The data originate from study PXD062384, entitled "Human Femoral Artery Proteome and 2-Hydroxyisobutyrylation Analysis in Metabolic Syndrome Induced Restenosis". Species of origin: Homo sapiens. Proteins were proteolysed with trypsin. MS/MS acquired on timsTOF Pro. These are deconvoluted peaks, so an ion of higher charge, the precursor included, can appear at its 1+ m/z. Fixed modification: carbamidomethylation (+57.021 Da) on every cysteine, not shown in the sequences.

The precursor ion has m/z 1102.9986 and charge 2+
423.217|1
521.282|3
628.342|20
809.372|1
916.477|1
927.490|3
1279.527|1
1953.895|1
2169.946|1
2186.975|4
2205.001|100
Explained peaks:
y5: 628.342
y8: 927.490
y17: 1953.895
b5: 521.282
b7: 809.372
precursor: 2205.001
Suggested sequence: NHAVVCQGCHN(+0.98)AIDPEVQR [fairly confident]
Modifications: deamidation on N11; Calculated mass: 2203.9851 Da; Precursor error: -1.1 ppm; Matched intensity: 94%; Bond coverage: 5 of 18; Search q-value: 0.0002; Precursor neutral mass: 2203.983 Da; Stretches of unproven order: N1-H2, A3-V5, C6-Q7, G8-N11, A12-D14, P15-R19